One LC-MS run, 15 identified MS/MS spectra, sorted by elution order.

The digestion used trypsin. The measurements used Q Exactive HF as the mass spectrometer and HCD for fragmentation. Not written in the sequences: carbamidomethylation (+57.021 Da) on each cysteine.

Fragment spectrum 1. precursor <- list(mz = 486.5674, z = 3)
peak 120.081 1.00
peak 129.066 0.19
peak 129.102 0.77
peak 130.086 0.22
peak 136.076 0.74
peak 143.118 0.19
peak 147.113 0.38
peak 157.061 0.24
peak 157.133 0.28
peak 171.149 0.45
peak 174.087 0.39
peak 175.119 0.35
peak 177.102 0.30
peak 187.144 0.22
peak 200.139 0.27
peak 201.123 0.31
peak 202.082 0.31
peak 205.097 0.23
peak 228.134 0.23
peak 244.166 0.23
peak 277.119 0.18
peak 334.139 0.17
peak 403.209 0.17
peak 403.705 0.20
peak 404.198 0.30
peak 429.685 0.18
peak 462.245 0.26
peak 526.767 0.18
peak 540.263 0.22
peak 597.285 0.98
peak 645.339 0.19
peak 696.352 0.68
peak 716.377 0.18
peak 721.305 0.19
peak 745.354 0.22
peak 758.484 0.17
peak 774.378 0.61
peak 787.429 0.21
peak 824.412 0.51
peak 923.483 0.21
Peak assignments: 175.119 -> y1 +R | 403.209 -> y3 +NN | 540.263 -> y4 +H | 597.285 -> y5 +G | 696.352 -> y6 +V | 824.412 -> y7 +Q | 923.483 -> y8 +V | 462.245 -> y8++ | 526.767 -> y9++ +E | 202.082 -> b2 +NS | 404.198 -> y7-NH3++ | 174.087 -> a2 | 177.102 -> internal GF-CO | 200.139 -> internal VQ-CO | 205.097 -> internal GF | 228.134 -> internal VQ | 277.119 -> internal FE | 334.139 -> internal GFE | 120.081 -> imm(F)
Peptide: NSGFEVQVGHNNR, very high, 99%
Precursor neutral mass: 1456.680 Da

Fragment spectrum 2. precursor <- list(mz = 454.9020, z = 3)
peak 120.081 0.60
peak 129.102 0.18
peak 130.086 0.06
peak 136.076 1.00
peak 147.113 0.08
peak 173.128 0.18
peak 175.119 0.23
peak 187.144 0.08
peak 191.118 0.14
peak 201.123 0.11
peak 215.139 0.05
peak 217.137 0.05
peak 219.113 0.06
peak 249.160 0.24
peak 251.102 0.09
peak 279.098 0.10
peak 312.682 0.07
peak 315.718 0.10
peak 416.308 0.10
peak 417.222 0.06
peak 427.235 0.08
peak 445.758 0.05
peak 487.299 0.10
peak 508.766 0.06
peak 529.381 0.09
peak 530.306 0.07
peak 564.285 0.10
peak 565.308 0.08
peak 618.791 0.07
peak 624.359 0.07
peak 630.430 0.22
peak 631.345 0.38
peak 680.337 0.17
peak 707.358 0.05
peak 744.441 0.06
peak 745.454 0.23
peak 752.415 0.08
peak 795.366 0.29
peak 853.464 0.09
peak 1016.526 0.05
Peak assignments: 175.119 -> y1 +R | 487.299 -> y5 | 624.359 -> y6 +H | 312.682 -> y6++ | 752.415 -> y8 +GA | 853.464 -> y9 +T | 427.235 -> y9++ | 1016.526 -> y10 +Y | 508.766 -> y10++ | 219.113 -> b2 +FA | 564.285 -> y11-NH3++ | 191.118 -> a2 | 120.081 -> imm(F) | 136.076 -> imm(Y)
Peptide: FAQYTGAHAIAGR, very high, 99%
Precursor neutral mass: 1361.684 Da

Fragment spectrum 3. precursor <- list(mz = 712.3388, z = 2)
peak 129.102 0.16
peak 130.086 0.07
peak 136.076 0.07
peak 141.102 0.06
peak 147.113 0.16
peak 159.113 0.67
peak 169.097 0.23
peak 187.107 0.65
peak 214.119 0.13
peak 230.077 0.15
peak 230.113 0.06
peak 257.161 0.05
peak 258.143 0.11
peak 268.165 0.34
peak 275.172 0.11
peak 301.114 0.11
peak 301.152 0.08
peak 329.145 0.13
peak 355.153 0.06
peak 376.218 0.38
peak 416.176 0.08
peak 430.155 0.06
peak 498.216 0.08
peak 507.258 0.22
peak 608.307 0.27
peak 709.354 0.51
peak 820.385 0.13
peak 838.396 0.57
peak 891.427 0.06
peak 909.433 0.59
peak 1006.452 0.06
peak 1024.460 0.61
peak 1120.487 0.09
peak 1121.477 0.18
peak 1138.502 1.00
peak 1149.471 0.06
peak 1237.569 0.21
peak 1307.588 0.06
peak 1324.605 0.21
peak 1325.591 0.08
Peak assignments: 147.113 -> y1 +K | 275.172 -> y2 +Q | 376.218 -> y3 +T | 507.258 -> y4 +M | 608.307 -> y5 +T | 709.354 -> y6 +T | 838.396 -> y7 +E | 909.433 -> y8 +A | 1024.460 -> y9 +D | 1138.502 -> y10 +N | 1237.569 -> y11 +V | 1324.605 -> y12 +S | 187.107 -> b2 +VS | 129.102 -> y1-H2O | 130.086 -> y1-NH3 | 257.161 -> y2-H2O | 258.143 -> y2-NH3 | 820.385 -> y7-H2O | 891.427 -> y8-H2O | 1006.452 -> y9-H2O | 1120.487 -> y10-H2O | 1121.477 -> y10-NH3 | 1307.588 -> y12-NH3 | 169.097 -> b2-H2O | 268.165 -> b3-H2O | 498.216 -> b5-NH3 | 159.113 -> a2 | 214.119 -> internal VN | 230.077 -> internal ND | 230.113 -> internal TQ | 301.114 -> internal NDA | 301.152 -> internal SVN | 329.145 -> internal VND | 416.176 -> internal SVND | 430.155 -> internal NDAE
Peptide: VSVNDAETTMTQK, very high, 99%
Precursor neutral mass: 1422.663 Da

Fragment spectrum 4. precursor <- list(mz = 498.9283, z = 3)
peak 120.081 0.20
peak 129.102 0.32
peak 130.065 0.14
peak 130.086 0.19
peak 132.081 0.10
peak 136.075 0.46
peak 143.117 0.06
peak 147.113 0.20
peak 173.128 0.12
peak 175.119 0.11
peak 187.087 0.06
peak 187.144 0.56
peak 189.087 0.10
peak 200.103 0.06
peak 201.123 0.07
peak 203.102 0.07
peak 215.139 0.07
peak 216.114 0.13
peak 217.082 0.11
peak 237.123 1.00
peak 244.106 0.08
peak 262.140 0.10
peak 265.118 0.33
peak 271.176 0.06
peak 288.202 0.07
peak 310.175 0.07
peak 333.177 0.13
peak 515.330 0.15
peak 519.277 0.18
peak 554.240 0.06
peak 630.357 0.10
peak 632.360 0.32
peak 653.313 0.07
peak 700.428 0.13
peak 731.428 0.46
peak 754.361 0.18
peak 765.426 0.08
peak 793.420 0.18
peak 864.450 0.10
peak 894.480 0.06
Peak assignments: 147.113 -> y1 +K | 864.450 -> y7 | 215.139 -> b2 +TI | 129.102 -> y1-H2O | 130.086 -> y1-NH3 | 187.144 -> a2
Peptide: TISETVDM(+15.99)DVLKK, high, 90%
Precursor neutral mass: 1493.763 Da

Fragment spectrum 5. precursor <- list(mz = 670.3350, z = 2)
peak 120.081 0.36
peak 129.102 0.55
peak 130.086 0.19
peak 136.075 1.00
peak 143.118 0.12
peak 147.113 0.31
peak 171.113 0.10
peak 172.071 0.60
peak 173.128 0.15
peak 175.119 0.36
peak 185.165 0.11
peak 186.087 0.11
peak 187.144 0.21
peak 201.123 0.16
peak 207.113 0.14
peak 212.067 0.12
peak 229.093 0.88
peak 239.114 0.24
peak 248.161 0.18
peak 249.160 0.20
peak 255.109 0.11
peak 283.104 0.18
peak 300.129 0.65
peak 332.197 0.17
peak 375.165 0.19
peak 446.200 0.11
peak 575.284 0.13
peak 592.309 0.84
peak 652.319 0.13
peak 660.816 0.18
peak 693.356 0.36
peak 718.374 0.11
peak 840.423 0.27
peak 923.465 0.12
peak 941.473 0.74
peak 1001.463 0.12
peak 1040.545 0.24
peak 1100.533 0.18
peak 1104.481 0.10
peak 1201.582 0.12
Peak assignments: 147.113 -> y1 +K | 332.197 -> y3 +NA | 592.309 -> y5 +PY | 693.356 -> y6 +T | 840.423 -> y7 +F | 941.473 -> y8 +T | 1040.545 -> y9 +V | 172.071 -> b2 +NG | 229.093 -> b3 +G | 300.129 -> b4 +A | 129.102 -> y1-H2O | 130.086 -> y1-NH3 | 201.123 -> y2-NH3 | 575.284 -> y5-NH3 | 923.465 -> y8-H2O | 212.067 -> b3-NH3 | 283.104 -> b4-NH3 | 143.118 -> internal AV-CO | 171.113 -> internal AV | 186.087 -> internal NA | 375.165 -> internal PYN | 446.200 -> internal PYNA | 120.081 -> imm(F) | 136.075 -> imm(Y)
Peptide: NGGAVTFTPYNAK, very high, 99%
Precursor neutral mass: 1338.655 Da

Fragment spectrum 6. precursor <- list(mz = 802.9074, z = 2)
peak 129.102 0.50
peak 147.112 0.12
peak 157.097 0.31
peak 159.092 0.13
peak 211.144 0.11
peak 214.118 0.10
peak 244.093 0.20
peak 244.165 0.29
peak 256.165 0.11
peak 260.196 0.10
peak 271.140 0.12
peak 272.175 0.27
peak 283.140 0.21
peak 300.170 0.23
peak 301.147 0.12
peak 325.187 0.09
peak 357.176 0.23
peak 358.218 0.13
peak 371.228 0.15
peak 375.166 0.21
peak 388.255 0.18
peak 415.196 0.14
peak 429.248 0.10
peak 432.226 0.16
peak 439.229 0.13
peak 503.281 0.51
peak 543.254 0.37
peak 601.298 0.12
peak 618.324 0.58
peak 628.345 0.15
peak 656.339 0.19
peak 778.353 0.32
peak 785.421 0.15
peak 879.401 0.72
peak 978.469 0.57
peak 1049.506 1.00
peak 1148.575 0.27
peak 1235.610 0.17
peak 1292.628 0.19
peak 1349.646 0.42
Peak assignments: 147.112 -> y1 +K | 244.165 -> y2 +P | 618.324 -> y5 +PYN | 778.353 -> y6 +C | 879.401 -> y7 +T | 978.469 -> y8 +V | 1049.506 -> y9 +A | 1148.575 -> y10 +V | 1235.610 -> y11 +S | 1292.628 -> y12 +G | 1349.646 -> y13 +G | 157.097 -> b2 +GV | 256.165 -> b3 +V | 601.298 -> y5-NH3 | 439.229 -> b6-H2O | 129.102 -> a2 | 214.118 -> internal VGG | 371.228 -> internal VAVT | 375.166 -> internal PYN
Peptide: GVVGGSVAVTCPYNPK, very high, 99%
Precursor neutral mass: 1603.800 Da

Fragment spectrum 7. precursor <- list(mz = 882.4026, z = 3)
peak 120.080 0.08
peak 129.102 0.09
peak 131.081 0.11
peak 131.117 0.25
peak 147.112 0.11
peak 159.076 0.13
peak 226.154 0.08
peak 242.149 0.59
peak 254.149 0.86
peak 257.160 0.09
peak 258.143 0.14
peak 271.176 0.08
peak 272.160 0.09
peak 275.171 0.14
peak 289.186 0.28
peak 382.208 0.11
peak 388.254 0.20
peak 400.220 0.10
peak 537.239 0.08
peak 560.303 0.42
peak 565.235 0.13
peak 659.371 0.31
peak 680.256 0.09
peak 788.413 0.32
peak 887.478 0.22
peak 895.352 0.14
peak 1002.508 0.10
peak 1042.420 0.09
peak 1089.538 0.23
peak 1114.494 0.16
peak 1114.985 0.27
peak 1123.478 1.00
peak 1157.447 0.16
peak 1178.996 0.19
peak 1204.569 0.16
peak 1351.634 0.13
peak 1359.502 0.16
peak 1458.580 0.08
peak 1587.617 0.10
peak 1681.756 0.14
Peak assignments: 147.112 -> y1 +K | 275.171 -> y2 +Q | 388.254 -> y3 +L | 560.303 -> y5 +GD | 659.371 -> y6 +V | 788.413 -> y7 +E | 887.478 -> y8 +V | 1002.508 -> y9 +D | 1089.538 -> y10 +S | 1204.569 -> y11 +D | 1351.634 -> y12 +F | 1681.756 -> y15 +SNE | 159.076 -> b2 +GT | 272.160 -> b3 +L | 400.220 -> b4 +Q | 129.102 -> y1-H2O | 257.160 -> y2-H2O | 258.143 -> y2-NH3 | 1114.494 -> y20-H2O++ | 1114.985 -> y20-NH3++ | 254.149 -> b3-H2O | 382.208 -> b4-H2O | 131.081 -> a2 | 242.149 -> internal LQ | 565.235 -> internal PDNTH | 120.080 -> imm(F)
Peptide: GTLQPDNTHSNEFDSDVEVGDLQK, very high, 99%
Precursor neutral mass: 2644.186 Da

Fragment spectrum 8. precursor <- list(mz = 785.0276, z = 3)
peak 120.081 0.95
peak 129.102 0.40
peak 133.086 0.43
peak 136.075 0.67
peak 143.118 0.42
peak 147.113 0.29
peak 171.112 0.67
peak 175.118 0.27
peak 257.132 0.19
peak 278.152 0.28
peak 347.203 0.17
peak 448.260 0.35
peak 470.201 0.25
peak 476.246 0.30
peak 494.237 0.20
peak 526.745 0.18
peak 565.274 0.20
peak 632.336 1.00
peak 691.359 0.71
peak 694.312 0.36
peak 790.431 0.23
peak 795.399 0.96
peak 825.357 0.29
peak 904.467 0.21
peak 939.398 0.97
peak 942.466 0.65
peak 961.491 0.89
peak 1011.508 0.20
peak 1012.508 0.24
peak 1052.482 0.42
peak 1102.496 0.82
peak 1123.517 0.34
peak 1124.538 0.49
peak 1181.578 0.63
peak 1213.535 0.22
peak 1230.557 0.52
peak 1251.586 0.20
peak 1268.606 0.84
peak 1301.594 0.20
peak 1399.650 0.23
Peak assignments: 175.118 -> y1 +R | 347.203 -> y3 +TA | 476.246 -> y4 +E | 632.336 -> y6 +GV | 795.399 -> y7 +Y | 942.466 -> y8 +F | 1102.496 -> y9 +C | 1230.557 -> y10 +Q | 1301.594 -> y11 +A | 494.237 -> b5 | 565.274 -> b6 +A | 694.312 -> b7 +E | 825.357 -> b8 +M | 939.398 -> b9 +N | 470.201 -> b9++ | 1052.482 -> b10 +L | 526.745 -> b10++ | 1123.517 -> b11 +A | 1251.586 -> b12 +Q | 1213.535 -> y10-NH3 | 120.081 -> imm(F) | 136.075 -> imm(Y)
Peptide: ADVHAAEMNLAQCFYGVETAR, very high, 99%
Precursor neutral mass: 2352.061 Da

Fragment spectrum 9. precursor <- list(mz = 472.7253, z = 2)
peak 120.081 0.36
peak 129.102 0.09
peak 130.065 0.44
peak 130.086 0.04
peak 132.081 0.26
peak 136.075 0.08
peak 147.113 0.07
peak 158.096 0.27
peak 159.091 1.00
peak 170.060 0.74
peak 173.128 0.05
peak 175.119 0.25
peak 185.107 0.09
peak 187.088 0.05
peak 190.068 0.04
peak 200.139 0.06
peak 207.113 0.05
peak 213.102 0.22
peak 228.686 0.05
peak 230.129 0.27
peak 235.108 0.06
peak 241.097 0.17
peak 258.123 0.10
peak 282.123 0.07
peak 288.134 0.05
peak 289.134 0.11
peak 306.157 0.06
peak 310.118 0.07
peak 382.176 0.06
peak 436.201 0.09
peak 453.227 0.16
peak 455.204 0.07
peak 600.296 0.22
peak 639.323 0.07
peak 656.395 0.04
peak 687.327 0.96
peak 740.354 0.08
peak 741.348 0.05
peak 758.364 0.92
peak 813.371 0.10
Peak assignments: 175.119 -> y1 +R | 306.157 -> y2 +M | 453.227 -> y3 +F | 600.296 -> y4 +F | 687.327 -> y5 +S | 758.364 -> y6 +A | 258.123 -> b2 +WA | 289.134 -> y2-NH3 | 436.201 -> y3-NH3 | 740.354 -> y6-H2O | 230.129 -> a2 | 207.113 -> internal SF-CO | 235.108 -> internal SF | 382.176 -> internal SFF | 120.081 -> imm(F) | 159.091 -> imm(W)
Peptide: WASFFMR, very high, 99%
Precursor neutral mass: 943.436 Da

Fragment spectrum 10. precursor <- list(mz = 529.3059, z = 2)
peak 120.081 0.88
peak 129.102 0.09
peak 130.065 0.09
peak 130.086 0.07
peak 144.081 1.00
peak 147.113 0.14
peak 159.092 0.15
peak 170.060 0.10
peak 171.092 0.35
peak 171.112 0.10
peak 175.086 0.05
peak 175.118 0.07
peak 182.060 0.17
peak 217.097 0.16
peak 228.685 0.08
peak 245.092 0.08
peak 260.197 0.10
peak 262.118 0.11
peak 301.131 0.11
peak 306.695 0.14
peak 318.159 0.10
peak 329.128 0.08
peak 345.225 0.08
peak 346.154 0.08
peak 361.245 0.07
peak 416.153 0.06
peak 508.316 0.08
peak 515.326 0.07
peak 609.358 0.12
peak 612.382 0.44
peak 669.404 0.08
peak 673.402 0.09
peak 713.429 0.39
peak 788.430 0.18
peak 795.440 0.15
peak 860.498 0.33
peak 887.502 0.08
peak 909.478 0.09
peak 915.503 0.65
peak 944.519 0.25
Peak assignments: 147.113 -> y1 +K | 260.197 -> y2 +L | 673.402 -> y5 +WNL | 788.430 -> y6 +D | 887.502 -> y7 +V | 944.519 -> y8 +G | 171.112 -> b2 +LG | 129.102 -> y1-H2O | 130.086 -> y1-NH3 | 159.092 -> imm(W)
Peptide: LGVDWNLLK, very high, 99%
Precursor neutral mass: 1056.597 Da

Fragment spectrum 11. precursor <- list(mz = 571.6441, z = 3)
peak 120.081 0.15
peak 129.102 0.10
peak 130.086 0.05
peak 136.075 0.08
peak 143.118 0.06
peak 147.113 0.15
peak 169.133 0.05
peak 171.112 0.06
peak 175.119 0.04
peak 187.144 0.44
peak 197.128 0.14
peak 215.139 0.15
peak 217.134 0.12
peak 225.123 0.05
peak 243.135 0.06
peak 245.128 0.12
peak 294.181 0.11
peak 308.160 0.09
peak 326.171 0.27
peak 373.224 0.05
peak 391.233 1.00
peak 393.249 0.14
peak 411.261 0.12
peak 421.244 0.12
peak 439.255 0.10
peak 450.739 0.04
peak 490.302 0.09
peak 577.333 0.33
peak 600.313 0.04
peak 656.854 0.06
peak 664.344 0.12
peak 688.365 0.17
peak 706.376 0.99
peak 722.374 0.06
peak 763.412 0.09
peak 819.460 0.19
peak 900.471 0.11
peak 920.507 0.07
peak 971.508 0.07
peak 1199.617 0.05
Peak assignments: 175.119 -> y1 +R | 664.344 -> y6 | 763.412 -> y7 +V | 900.471 -> y8 +H | 450.739 -> y8++ | 971.508 -> y9 +A | 1199.617 -> y11 +DL | 600.313 -> y11++ | 656.854 -> y12++ +I | 722.374 -> y13++ +M | 171.112 -> b2 +LG | 143.118 -> a2
Peptide: LGVMIDLAHVSVATMR, high, 90%
Precursor neutral mass: 1711.910 Da

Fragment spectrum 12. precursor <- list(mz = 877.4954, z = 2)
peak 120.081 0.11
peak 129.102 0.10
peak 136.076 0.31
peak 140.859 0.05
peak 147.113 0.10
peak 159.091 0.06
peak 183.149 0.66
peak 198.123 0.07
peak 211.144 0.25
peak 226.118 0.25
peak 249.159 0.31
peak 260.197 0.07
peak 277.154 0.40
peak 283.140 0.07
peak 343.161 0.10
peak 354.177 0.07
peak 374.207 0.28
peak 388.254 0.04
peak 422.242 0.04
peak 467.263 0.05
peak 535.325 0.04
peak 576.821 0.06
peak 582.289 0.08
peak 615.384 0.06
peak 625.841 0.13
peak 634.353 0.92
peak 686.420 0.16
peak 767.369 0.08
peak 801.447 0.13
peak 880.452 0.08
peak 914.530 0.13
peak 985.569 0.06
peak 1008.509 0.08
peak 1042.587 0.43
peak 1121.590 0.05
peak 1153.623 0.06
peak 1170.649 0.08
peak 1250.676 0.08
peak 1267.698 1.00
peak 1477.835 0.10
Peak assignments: 147.113 -> y1 +K | 260.197 -> y2 +L | 388.254 -> y3 +Q | 615.384 -> y5 +NL | 686.420 -> y6 +A | 801.447 -> y7 +D | 914.530 -> y8 +L | 985.569 -> y9 +A | 1042.587 -> y10 +G | 1170.649 -> y11 +Q | 1267.698 -> y12 +P | 634.353 -> y12++ | 1477.835 -> y14 +PI | 277.154 -> b2 +YL | 374.207 -> b3 +P | 129.102 -> y1-H2O | 1153.623 -> y11-NH3 | 576.821 -> y11-H2O++ | 1250.676 -> y12-NH3 | 625.841 -> y12-NH3++ | 1121.590 -> b11-H2O | 249.159 -> a2 | 183.149 -> internal LP-CO | 198.123 -> internal PQ-CO | 211.144 -> internal LP | 226.118 -> internal PQ | 283.140 -> internal PQG | 354.177 -> internal PQGA | 467.263 -> internal PQGAL | 582.289 -> internal PQGALD | 136.076 -> imm(Y)
Peptide: YLPIPQGALDANLQLK, very high, 99%
Precursor neutral mass: 1752.976 Da

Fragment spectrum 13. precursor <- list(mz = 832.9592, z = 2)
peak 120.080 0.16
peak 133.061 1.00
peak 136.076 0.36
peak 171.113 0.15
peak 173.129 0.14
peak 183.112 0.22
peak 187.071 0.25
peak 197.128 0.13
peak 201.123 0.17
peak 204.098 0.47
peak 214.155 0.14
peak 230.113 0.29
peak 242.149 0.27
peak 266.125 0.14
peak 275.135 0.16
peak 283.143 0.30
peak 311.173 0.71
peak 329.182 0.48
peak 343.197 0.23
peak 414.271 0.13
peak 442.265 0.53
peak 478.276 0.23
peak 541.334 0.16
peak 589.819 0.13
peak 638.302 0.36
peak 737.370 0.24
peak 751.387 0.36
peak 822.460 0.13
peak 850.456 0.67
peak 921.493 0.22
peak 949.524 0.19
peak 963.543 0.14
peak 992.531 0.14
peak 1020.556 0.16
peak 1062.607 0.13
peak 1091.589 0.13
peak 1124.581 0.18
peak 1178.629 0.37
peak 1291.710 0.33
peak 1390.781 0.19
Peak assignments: 133.061 -> y1 +N | 204.098 -> y2 +A | 275.135 -> y3 +A | 1124.581 -> y10 | 201.123 -> b2 +VT | 329.182 -> b3 +Q | 442.265 -> b4 +L | 541.334 -> b5 +V | 1178.629 -> b10 | 589.819 -> b10++ | 1291.710 -> b11 +I | 1390.781 -> b12 +V | 187.071 -> y2-NH3 | 183.112 -> b2-H2O | 311.173 -> b3-H2O | 173.129 -> a2 | 414.271 -> a4 | 171.113 -> internal VA | 214.155 -> internal QL-CO | 230.113 -> internal TQ | 242.149 -> internal QL | 266.125 -> internal HQ | 343.197 -> internal TQL | 478.276 -> internal VHQI
Peptide: VTQLVSWVHQIVAAN, very high, 99%
Precursor neutral mass: 1663.904 Da

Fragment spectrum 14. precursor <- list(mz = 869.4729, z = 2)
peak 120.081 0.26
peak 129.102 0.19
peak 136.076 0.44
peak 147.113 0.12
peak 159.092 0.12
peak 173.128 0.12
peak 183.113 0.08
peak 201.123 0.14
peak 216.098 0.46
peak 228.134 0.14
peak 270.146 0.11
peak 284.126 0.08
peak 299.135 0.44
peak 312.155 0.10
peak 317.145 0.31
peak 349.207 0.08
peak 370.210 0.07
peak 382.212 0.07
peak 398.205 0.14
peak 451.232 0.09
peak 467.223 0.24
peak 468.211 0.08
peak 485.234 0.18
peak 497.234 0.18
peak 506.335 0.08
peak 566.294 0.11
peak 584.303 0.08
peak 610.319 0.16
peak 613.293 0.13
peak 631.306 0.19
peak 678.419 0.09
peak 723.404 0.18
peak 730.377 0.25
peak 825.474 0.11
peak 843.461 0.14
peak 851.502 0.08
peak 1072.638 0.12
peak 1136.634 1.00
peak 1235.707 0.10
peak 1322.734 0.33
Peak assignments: 147.113 -> y1 +K | 506.335 -> y4 +VLF | 678.419 -> y6 +TA | 1136.634 -> y10 | 1235.707 -> y11 +V | 1322.734 -> y12 +S | 216.098 -> b2 +TN | 317.145 -> b3 +T | 129.102 -> y1-H2O | 299.135 -> b3-H2O | 398.205 -> b4-H2O | 485.234 -> b5-H2O | 584.303 -> b6-H2O | 173.128 -> internal TV-CO | 183.113 -> internal TV-H2O | 201.123 -> internal TV | 312.155 -> internal VPD | 631.306 -> internal PDVFTA | 120.081 -> imm(F)
Peptide: TNTVSVPDVFTAVLFK, very high, 99%
Precursor neutral mass: 1736.931 Da

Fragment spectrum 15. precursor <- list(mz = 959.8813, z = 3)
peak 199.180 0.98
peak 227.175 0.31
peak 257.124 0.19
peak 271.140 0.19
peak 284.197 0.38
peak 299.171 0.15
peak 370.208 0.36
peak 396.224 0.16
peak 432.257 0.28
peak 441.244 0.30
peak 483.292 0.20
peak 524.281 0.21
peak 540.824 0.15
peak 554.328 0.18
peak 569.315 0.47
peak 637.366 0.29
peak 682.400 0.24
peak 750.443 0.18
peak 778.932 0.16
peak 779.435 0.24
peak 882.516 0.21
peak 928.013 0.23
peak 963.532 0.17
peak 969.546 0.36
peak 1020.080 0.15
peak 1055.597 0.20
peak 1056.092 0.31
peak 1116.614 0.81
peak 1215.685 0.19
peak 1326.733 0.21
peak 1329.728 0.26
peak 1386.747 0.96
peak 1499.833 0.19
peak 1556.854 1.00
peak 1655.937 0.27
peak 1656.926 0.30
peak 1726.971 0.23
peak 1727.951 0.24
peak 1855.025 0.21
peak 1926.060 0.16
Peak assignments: 432.257 -> y4 | 569.315 -> y5 +H | 682.400 -> y6 +I | 882.516 -> y8 +SL | 969.546 -> y9 +S | 1116.614 -> y10 +F | 1215.685 -> y11 +V | 1329.728 -> y12 +N | 1386.747 -> y13 +G | 1499.833 -> y14 +I | 1556.854 -> y15 +G | 778.932 -> y15++ | 1655.937 -> y16 +V | 1726.971 -> y17 +A | 1855.025 -> y19 +GA | 928.013 -> y19++ | 1926.060 -> y20 +A | 963.532 -> y20++ | 1020.080 -> y21++ +L | 1055.597 -> y22++ +A | 227.175 -> b2 +LI | 284.197 -> b3 +G | 483.292 -> b6 +AGA | 554.328 -> b7 +A | 637.366 -> b8-H2O | 199.180 -> a2 | 257.124 -> internal GAGA | 271.140 -> internal GNV | 299.171 -> internal IGAG | 779.435 -> y15++ M+1 | 1056.092 -> y22++ M+1
Peptide: LIGAGAATIALAGAAVGIGNVFSSLIHSVAR, very high, 99%
Precursor neutral mass: 2876.622 Da